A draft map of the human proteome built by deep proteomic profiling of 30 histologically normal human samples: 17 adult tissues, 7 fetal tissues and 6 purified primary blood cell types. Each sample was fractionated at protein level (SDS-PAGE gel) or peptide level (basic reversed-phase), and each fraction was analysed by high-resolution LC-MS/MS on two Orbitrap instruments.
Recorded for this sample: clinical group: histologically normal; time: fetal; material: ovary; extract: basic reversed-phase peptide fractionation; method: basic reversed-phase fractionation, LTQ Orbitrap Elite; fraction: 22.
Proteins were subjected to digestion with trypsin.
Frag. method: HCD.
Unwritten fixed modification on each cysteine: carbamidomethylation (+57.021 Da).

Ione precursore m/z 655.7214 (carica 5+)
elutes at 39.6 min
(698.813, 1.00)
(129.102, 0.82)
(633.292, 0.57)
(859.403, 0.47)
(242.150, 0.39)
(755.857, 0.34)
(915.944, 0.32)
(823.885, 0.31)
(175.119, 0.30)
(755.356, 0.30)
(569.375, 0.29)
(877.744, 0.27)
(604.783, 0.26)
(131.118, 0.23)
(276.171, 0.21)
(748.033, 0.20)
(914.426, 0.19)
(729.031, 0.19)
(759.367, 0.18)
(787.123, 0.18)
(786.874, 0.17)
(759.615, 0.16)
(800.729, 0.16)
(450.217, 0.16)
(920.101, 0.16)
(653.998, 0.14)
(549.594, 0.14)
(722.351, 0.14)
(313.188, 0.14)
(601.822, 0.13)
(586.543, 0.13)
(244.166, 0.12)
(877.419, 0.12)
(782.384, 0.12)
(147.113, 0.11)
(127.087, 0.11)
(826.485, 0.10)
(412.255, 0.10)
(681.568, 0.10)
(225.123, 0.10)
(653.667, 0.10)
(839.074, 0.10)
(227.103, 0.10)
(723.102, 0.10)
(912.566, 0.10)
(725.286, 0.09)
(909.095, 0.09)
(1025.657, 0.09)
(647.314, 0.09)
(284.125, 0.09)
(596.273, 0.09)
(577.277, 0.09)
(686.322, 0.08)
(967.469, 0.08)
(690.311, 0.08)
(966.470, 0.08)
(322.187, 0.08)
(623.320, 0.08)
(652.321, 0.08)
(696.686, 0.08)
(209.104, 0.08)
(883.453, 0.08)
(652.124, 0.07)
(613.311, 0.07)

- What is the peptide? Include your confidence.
  - IQFKQDDGTGPEKIAHIMGPPDRCEHAAR (0.99)

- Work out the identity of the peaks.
  175.119 is y1; 450.217 is y7++; 604.783 is y10++; 633.292 is y11++; 698.813 is y12++; 755.356 is y13++; 823.885 is y14++; 549.594 is y14+++; 859.403 is y15++; 915.944 is y16++; 653.667 is y17+++; 696.686 is y18+++; 729.031 is y19+++; 748.033 is y20+++; 800.729 is y22+++; 839.074 is y23+++; 877.419 is y24+++; 920.101 is y25+++; 242.150 is b2; 883.453 is b16++; 596.273 is y10-NH3++; 225.123 is b2-NH3; 914.426 is b8-H2O; 652.124 is p-H2O^5; 652.321 is p-NH3^5; 209.104 is int(AH); 227.103 is int(PE); 276.171 is int(FK); 284.125 is int(GPE); 322.187 is int(IAH); 653.998 is y17+++ isotope; 755.857 is y13++ isotope

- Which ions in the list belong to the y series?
  y1, y7, y10, y11, y12, y13, y14, y15, y16, y17, y18, y19, y20, y22, y23, y24 and y25.

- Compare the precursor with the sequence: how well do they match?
  The deviation from the calculated m/z of 655.7227 is -2.0 ppm.

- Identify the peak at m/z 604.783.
  The peak at m/z 604.783 is the ion y10++, which here means the last 10 residues (PPDRCEHAAR), charge 2+.